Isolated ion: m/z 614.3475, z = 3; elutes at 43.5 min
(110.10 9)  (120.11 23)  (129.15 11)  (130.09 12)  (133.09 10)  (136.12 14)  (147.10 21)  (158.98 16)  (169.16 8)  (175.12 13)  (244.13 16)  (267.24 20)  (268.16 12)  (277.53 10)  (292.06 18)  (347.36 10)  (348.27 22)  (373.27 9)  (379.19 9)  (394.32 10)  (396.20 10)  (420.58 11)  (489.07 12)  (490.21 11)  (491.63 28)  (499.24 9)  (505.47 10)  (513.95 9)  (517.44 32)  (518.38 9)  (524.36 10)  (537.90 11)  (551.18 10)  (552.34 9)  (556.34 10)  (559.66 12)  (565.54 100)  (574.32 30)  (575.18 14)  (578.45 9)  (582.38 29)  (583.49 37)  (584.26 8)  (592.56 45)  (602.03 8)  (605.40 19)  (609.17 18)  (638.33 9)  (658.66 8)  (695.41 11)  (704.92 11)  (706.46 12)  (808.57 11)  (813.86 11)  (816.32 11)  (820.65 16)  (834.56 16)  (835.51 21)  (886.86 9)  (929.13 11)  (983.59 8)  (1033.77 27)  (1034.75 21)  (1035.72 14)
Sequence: KQSTHLLPAVQQYSLK (confident)
Mods: none
Chemical formula: C83H137N23O24
Precursor mass error: -0.0 ppm
Bonds covered: 7 of 15
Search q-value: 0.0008
Source protein: Transmembrane protein (TGME49_202620, S8GNR6)
Measured neutral mass: 1840.021 Da
Ion assignments: 517.44 [y9(2+)], 574.32 [y10(2+)], 582.38 [b5], 1033.77 [y9], 348.27 [b6(2+)], 147.10 [y1], 1034.75 [y9 M+1], 136.12 [imm Y], 489.07 [b9(2+)], 129.15 [b2(2+) or y1-H2O], 808.57 [b7], 695.41 [b6], 347.36 [y3], 638.33 [y5], 110.10 [imm H]

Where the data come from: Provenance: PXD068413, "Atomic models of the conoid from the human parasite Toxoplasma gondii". Sample: Toxoplasma gondii. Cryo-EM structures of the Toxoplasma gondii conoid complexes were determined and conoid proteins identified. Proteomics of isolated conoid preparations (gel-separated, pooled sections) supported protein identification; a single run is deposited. Proteins were subjected to digestion with trypsin. The peptides were measured on Orbitrap Eclipse. The fragment scans are low resolution (about ±0.5 m/z).